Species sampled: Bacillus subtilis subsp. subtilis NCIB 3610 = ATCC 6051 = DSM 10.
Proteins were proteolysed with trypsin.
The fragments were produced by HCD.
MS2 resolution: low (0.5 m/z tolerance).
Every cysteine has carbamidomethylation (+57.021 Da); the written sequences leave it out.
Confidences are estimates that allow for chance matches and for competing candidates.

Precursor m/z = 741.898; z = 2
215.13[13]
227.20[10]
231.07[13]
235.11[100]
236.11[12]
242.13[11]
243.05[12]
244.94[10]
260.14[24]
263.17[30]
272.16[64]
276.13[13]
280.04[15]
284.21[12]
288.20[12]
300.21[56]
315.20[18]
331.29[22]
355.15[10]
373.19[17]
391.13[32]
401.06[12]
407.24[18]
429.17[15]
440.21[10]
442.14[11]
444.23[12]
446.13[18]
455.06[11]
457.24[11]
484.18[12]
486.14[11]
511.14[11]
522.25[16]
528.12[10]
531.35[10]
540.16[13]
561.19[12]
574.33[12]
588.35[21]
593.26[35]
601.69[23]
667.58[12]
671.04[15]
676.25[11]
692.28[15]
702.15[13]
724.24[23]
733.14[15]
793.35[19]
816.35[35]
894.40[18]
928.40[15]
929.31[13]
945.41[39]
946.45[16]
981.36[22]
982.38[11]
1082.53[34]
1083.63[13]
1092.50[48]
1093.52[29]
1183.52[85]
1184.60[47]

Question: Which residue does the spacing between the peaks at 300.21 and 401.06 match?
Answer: Measured gap 100.85 versus residue mass 101.05: a match to threonine (T).

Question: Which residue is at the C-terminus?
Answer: Lysine, symbol K.

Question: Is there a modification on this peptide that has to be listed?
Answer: None to report.

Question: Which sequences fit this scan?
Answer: IWTTSTTVADFLK
Est. probability: 0.99

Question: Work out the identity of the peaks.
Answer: 242.13 -> y2-H2O | 260.14 -> y2 | 272.16 -> a2 | 300.21 -> b2 | 373.19 -> a3 | 401.06 -> b3 | 407.24 -> y3 | 484.18 -> b4-H2O | 522.25 -> y4 | 561.19 -> a5 | 593.26 -> y5 | 692.28 -> y6 | 793.35 -> y7 | 894.40 -> y8 | 981.36 -> y9 | 982.38 -> y9 13C | 1082.53 -> y10 | 1083.63 -> y10 13C | 1183.52 -> y11 | 1184.60 -> y11 13C